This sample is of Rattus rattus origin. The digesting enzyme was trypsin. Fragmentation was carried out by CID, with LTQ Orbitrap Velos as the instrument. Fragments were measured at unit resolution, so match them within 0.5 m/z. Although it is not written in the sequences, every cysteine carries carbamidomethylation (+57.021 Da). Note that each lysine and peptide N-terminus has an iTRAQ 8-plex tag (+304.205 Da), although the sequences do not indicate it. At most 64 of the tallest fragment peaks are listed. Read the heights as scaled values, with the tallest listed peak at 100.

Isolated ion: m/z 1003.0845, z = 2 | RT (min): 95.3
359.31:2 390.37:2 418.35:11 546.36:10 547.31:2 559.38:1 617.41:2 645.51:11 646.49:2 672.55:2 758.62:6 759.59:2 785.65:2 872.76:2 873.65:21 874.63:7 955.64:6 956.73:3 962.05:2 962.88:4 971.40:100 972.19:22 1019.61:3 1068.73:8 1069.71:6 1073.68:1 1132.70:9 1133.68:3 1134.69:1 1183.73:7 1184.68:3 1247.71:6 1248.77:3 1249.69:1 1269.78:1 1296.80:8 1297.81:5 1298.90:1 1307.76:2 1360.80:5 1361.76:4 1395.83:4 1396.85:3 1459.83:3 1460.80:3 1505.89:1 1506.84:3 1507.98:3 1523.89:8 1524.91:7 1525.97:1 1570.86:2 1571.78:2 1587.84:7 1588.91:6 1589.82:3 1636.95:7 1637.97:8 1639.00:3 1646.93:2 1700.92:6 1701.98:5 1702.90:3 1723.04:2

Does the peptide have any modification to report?
Yes. The peptide carries the following: oxidation on M8.

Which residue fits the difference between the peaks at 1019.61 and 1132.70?
The spacing of 113.09 matches leucine or isoleucine (L/I), whose residue mass is 113.08.

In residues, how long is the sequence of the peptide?
15 residues long.

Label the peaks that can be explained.
* 359.31 = y3 +AIR
* 559.38 = y5 +AE
* 672.55 = y6 +L
* 1019.61 = y9 +SM(+15.99)I
* 1132.70 = y10 +I
* 1247.71 = y11 +D
* 1360.80 = y12 +I
* 1459.83 = y13 +V
* 1587.84 = y14 +Q
* 418.35 = b1 +I
* 546.36 = b2 +Q
* 645.51 = b3 +V
* 758.62 = b4 +I
* 873.65 = b5 +D
* 1073.68 = b7 +IS
* 1646.93 = b12
* 1700.92 = b13-17
* 390.37 = a1
* 617.41 = a3
* 547.31 = b2 M+1
* 646.49 = b3 M+1
* 759.59 = b4 M+1
* 874.63 = b5 M+1
* 1133.68 = y10 M+1
* 1248.77 = y11 M+1
* 1361.76 = y12 M+1
* 1460.80 = y13 M+1
* 1588.91 = y14 M+1
* 1701.98 = b13-17 M+1

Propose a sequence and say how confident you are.
IQVIDISM(+15.99)ILAEAIR
Conf.: 0.99

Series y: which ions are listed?
y3, y5, y6, y9, y10, y11, y12, y13 and y14.

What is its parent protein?
Ribose-phosphate pyrophosphokinase 1 (Prps1, P60892, Rattus norvegicus), residues 287 to 301; number of other genes with the same peptide: 3.

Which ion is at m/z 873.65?
The ion b5 gives the peak at m/z 873.65; it corresponds to the first 5 residues (IQVID), charge 1+.